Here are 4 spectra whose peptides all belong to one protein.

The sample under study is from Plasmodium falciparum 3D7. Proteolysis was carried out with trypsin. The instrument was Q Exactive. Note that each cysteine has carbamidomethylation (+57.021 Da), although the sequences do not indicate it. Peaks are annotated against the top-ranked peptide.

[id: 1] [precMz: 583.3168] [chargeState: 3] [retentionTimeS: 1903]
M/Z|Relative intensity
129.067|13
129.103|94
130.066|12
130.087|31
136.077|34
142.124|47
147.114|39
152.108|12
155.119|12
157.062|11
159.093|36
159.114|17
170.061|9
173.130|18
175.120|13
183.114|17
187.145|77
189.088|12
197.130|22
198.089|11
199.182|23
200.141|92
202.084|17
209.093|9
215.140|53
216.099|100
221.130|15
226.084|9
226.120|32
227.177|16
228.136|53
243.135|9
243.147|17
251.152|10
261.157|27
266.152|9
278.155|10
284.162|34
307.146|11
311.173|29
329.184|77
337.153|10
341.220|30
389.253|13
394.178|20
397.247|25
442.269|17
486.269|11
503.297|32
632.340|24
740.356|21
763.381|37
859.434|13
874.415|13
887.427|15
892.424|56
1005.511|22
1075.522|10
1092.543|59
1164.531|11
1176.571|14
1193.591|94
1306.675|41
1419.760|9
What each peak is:
y1-H2O	129.103
y1-NH3	130.087
y1	147.114
a2	187.145
internal-TS	189.088
b2-H2O	197.130
internal-TN-H2O	198.089
internal-LL-CO	199.182
internal-NL-CO	200.141
b2	215.140
internal-TN	216.099
internal-LL	227.177
internal-NL	228.136
internal-IE	243.135
y2-H2O	243.147
y2	261.157
b3-H2O	311.173
b3	329.184
internal-NLL	341.220
y3	389.253
b4	442.269
y4-NH3	486.269
y4	503.297
y5	632.340
y6	763.381
y7-H2O	874.415
y7	892.424
y8	1005.511
y9-NH3	1075.522
y9	1092.543
y10-NH3	1176.571
y10	1193.591
y11	1306.675
y12	1419.760
Shortlist: {"ITNLLTSIEMENKNK": "90%"}

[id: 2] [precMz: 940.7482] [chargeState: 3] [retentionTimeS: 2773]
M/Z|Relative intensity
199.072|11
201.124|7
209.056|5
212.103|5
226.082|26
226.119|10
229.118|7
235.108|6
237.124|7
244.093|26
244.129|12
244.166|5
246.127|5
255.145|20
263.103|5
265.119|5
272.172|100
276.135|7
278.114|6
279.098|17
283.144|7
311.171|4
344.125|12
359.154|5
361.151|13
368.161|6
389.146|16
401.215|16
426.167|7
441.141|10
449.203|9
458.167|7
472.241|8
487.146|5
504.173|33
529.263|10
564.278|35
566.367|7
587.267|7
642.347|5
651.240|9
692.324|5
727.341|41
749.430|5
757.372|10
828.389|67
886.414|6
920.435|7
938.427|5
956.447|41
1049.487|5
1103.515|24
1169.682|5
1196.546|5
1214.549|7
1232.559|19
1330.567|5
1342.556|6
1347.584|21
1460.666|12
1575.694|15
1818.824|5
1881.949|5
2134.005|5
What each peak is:
internal-LD-CO	201.124
b2-H2O	226.082
internal-LD	229.118
internal-DF-CO	235.108
internal-TY-CO	237.124
b2	244.093
internal-DK	244.129
y2-NH3	255.145
internal-DF	263.103
internal-TY	265.119
y2	272.172
internal-FQ	276.135
internal-NY	278.114
internal-YD	279.098
internal-DKD	359.154
internal-FYG	368.161
b3-H2O	389.146
y3	401.215
internal-YDF	426.167
internal-YGLD	449.203
internal-LDKD	472.241
b4-H2O	504.173
y4	564.278
b5-H2O	651.240
y5	727.341
y6	828.389
y7	956.447
y8	1103.515
y9-H2O	1214.549
y9	1232.559
y10-NH3	1330.567
b11-H2O	1342.556
y10	1347.584
y11	1460.666
y12	1575.694
y14	1818.824
Shortlist: {"ENYDFYGLDKDLDEFQTYYEPR": "99%"}

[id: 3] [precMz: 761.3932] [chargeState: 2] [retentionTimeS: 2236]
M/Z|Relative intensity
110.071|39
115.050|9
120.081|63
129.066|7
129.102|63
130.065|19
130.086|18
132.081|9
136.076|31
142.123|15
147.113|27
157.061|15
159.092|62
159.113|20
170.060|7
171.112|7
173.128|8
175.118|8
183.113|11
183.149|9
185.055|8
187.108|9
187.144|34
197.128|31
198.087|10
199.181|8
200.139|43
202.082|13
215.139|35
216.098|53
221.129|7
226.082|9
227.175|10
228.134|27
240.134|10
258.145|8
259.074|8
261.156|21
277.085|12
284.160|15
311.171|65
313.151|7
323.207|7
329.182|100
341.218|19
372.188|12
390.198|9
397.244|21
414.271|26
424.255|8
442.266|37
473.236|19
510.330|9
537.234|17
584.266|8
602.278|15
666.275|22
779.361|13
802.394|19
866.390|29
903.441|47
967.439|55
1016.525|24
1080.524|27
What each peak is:
y1-H2O	129.102
y1-NH3	130.086
y1	147.113
a2	187.144
b2-H2O	197.128
b2	215.139
y2	261.156
b3-H2O	311.171
b3	329.182
internal-NLL	341.218
y3-H2O	372.188
y3	390.198
a4	414.271
b4-H2O	424.255
b4	442.266
y4-CH4SO	473.236
y4	537.234
y5-CH4SO	602.278
y5	666.275
y6	779.361
y7-CH4SO	802.394
y7	866.390
y8-CH4SO	903.441
y8	967.439
y9-CH4SO	1016.525
y9	1080.524
Shortlist: {"ITNLLTSIEM(+15.99)ENK": "99%"}

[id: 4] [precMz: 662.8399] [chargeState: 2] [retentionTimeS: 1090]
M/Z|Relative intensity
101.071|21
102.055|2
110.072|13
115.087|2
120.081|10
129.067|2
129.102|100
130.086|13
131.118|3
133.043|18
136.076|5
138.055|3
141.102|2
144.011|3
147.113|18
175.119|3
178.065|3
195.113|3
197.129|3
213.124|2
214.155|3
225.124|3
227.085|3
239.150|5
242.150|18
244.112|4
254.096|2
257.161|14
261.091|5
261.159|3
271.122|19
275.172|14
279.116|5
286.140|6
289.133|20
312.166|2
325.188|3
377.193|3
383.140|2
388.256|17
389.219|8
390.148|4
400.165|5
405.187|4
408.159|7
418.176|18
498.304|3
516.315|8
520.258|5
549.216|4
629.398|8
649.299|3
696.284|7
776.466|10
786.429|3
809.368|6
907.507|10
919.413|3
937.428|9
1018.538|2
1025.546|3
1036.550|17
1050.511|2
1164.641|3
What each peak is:
imm(Q)	101.071
imm(E)	102.055
imm(F)	120.081
y1-H2O	129.102
y1-NH3	130.086
a1	133.043
y1	147.113
internal-LQ-CO	214.155
internal-LQ	242.150
y2-H2O	257.161
internal-EM	261.091
internal-FL	261.159
b2-H2O	271.122
y2	275.172
internal-MF	279.116
b2	289.133
y3	388.256
internal-FLQ	389.219
internal-EMF-H2O	390.148
b3-H2O	400.165
b6(2+)	405.187
internal-EMF	408.159
b3	418.176
y4-H2O	498.304
y4	516.315
internal-MFLQ	520.258
b4	549.216
y5	629.398
b5	696.284
y6	776.466
b6	809.368
y7	907.507
b7-H2O	919.413
b7	937.428
y8-H2O	1018.538
y8	1036.550
b8	1050.511
y9	1164.641
Shortlist: {"CKEMFLQIQK": "99%"}

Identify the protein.
DnaJ protein, putative (PF3D7_1473200, Q8IKA6).

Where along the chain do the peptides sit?
CKEMFLQIQK (227-236), ENYDFYGLDKDLDEFQTYYEPR (248-269), ITNLLTSIEMENK (405-417), ITNLLTSIEMENKNK (405-419).

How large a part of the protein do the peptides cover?
47 of its 454 residues (10%).